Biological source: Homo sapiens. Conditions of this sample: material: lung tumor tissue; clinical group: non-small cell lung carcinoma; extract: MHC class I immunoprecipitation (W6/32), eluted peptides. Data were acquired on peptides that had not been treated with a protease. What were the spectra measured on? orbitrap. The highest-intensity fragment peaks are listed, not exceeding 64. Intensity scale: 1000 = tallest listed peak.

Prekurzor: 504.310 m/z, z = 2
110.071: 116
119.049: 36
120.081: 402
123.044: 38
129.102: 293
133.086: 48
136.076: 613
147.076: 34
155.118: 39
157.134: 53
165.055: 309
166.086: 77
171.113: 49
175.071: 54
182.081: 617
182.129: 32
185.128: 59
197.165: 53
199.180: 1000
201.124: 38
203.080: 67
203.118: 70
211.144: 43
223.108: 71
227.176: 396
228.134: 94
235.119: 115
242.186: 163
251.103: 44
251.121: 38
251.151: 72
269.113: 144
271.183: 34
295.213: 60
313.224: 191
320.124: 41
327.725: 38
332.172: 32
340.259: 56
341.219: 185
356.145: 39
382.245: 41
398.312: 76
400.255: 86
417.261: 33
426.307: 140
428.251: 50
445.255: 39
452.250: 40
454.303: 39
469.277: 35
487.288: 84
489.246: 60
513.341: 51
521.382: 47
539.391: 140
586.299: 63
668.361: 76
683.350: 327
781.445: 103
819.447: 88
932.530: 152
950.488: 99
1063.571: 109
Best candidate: LILKAISSY
Reliability: 60%
Alternative assignments: LKALLLSSY (40%)
Measured neutral mass: 1006.605 Da
Assigned peaks, assuming the first:
136.076 → Y immonium
147.076 → SS-CO internal
157.134 → AI-CO internal
175.071 → SS internal
182.081 → y1
185.128 → AI internal
199.180 → a2
201.124 → IS internal
227.176 → b2
242.186 → LK internal
251.103 → y2-H2O
269.113 → y2
313.224 → LKA internal
340.259 → b3
356.145 → y3
400.255 → KAIS internal
426.307 → ILKA internal
521.382 → b5-H2O
539.391 → b5
668.361 → y6
781.445 → y7